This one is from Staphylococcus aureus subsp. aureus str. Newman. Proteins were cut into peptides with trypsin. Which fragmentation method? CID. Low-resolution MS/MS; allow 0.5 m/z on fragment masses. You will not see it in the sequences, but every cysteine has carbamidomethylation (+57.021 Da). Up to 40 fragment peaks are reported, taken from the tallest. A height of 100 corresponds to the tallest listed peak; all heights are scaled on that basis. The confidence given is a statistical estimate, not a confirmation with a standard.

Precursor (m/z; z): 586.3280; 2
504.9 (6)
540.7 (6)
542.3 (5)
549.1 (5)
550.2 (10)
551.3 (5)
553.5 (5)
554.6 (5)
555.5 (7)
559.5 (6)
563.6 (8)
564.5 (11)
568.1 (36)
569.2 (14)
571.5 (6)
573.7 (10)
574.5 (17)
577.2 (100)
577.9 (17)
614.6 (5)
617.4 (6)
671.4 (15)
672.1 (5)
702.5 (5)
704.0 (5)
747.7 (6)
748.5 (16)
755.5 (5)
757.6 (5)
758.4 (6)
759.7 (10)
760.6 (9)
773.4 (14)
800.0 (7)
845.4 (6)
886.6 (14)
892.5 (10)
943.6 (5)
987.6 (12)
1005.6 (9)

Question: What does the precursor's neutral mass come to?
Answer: Applying (m/z − 1.00728) × 2 yields 1170.641 Da.

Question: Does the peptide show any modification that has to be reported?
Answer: Yes. Modification entry: a heavy SILAC label on R1 and a heavy SILAC label on R9.

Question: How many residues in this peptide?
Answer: 9 residues.

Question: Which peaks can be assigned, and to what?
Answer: y7 892.5; y8 +I 1005.6; b5 702.5; b6 +A 773.4; b7 +I 886.6; b8 +T 987.6; b6-H2O 755.5; prec-H2O(2+) 577.2

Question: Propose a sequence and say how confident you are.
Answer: R[Label:13C(6)15N(4)]ICYVAITR[Label:13C(6)15N(4)]
ID confidence: high, 99%
Other possibilities: none